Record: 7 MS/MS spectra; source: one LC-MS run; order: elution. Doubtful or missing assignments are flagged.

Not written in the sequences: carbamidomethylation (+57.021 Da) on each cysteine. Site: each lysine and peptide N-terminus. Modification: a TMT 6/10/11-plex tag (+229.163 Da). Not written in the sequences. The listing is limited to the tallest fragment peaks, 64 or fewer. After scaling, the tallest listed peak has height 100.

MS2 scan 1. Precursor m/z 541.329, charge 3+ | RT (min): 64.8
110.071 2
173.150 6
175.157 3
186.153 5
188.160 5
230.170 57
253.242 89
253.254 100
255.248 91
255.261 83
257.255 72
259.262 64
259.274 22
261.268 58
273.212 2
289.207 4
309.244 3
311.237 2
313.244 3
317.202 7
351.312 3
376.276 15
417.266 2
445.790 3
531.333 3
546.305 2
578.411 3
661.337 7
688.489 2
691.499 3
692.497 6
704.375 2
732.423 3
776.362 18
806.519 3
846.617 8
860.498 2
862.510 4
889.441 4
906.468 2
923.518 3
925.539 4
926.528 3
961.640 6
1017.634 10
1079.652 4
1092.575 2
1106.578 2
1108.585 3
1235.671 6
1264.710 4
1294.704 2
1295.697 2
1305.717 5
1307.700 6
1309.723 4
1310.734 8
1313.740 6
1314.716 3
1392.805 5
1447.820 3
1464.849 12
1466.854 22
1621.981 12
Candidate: SQTDDLKK
Confidence: good
Formula: C62[13C]12H127N14[15N]3O22
Backbone bonds with an ion: 6 of 7
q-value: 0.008
Observed mass: 1620.965 Da
Order taken from the database: Q2-T3
Fragment assignments:
tag ion: 230.170
b5: 776.362
y1: 376.276
prec: 1621.981
y3: 846.617
b4: 661.337
b1: 317.202
y4: 961.640
a1: 289.207
b6: 889.441
b3: 546.305
a2: 417.266

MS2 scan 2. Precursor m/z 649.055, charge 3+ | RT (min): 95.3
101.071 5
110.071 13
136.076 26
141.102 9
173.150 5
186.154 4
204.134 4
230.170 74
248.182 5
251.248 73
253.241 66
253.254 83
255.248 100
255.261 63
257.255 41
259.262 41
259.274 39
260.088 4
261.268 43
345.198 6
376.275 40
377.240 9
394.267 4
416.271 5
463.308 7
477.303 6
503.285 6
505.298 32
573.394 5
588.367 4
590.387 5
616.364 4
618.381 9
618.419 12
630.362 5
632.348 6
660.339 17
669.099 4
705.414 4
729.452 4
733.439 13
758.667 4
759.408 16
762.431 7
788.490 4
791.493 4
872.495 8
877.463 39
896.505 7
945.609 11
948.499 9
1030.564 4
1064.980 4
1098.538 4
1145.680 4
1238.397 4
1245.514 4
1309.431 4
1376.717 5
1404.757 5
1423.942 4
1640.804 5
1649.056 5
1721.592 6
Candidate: DVSEVIQPDKK
Confidence: tentative
Observed mass: 1944.143 Da
Fragment assignments:
tag ion: 230.170
y1: 376.275
b4: 660.339
b5: 759.408
y4: 945.609
b6: 872.495
a4: 632.348
b1: 345.198
a2: 416.271
immonium Q: 101.071

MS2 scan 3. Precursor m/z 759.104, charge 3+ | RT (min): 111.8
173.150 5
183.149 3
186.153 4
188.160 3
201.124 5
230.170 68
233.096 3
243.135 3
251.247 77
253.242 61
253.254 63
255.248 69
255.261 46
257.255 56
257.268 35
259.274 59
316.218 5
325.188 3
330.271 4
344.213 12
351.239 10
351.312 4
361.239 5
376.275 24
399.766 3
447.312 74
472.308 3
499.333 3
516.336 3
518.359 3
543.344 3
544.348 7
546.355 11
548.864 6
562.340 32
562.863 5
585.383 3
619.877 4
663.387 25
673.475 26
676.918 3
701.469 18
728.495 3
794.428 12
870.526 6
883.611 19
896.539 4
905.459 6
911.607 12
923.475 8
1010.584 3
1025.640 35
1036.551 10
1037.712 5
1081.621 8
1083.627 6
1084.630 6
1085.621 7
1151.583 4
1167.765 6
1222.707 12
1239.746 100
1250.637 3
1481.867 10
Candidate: unidentified
Observed mass: 2274.290 Da

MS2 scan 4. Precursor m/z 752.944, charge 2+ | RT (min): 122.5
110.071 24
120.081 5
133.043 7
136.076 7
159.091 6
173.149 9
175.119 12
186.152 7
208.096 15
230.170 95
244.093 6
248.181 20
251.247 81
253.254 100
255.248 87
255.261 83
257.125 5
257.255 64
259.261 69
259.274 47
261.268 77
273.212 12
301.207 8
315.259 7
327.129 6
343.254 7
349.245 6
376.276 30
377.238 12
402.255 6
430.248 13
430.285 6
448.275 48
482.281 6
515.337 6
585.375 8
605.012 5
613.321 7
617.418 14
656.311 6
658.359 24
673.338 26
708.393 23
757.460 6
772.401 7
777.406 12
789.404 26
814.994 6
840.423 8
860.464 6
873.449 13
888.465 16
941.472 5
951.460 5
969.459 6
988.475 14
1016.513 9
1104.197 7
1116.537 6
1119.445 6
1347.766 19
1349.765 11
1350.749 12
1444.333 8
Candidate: AEIDMVQIK
Confidence: fair
Observed mass: 1503.873 Da
Fragment assignments:
tag ion: 230.170
y1: 376.276
b5: 789.404
b4: 658.359
b6: 888.465
y3: 617.418
b2: 430.248
a1: 273.212
b7: 1016.513
b1: 301.207
a2: 402.255
a3: 515.337
Probably mixed in: FAPYCTAVQDTVGQAQNR/3 at m/z 752.37, with y1 175.119, b2 448.275, y6 673.338, b4 708.393, y7 772.401, y8 873.449, y9 988.475, y10 1116.537

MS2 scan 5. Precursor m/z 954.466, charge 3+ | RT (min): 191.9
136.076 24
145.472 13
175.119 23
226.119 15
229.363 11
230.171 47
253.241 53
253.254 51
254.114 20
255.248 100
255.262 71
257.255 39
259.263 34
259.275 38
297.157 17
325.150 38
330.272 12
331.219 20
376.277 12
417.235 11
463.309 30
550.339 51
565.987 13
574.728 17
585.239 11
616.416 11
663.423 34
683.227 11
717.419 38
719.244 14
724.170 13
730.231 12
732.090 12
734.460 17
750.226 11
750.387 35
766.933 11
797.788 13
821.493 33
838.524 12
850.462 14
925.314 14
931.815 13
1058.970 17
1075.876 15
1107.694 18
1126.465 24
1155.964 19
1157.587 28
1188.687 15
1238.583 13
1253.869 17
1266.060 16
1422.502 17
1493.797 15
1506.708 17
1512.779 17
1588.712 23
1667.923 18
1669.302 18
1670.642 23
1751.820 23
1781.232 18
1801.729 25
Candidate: no confident match
Observed mass: 2860.376 Da

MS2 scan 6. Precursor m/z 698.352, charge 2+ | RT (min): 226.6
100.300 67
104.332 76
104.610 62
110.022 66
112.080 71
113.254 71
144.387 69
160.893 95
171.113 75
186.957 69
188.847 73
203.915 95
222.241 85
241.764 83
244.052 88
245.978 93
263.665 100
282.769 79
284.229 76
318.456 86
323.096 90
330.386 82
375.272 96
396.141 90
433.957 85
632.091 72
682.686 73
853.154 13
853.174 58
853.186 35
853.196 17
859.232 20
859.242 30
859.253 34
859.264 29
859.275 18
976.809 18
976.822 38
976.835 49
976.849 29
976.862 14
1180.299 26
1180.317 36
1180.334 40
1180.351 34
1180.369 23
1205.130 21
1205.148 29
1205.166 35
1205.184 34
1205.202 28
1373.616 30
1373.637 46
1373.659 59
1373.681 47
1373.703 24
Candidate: unknown
Observed mass: 1394.689 Da

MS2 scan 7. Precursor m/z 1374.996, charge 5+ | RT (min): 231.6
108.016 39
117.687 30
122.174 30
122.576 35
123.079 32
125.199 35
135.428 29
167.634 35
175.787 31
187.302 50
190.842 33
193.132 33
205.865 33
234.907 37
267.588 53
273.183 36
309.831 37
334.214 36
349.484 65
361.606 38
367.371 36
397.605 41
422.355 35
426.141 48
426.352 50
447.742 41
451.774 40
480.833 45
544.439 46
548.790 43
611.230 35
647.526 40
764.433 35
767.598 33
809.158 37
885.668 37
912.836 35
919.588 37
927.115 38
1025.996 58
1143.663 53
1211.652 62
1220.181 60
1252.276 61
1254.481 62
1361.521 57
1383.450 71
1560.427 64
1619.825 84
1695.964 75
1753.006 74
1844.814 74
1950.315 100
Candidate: unidentified
Observed mass: 6869.944 Da

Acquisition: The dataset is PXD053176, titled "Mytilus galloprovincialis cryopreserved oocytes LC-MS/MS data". The sample analysed here came from Mytilus galloprovincialis. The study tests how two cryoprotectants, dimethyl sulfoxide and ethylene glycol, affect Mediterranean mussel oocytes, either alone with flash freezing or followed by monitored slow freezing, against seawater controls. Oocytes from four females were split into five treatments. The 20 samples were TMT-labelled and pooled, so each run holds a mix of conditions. Recorded for this sample: material: oocytes; multiplexed conditions: seawater control, DMSO 1.5 M, ethylene glycol 1.5 M, each cryoprotectant with flash freezing or monitored slow freezing; fraction: 4. Protease: trypsin. Spectra were acquired on LTQ Orbitrap Elite.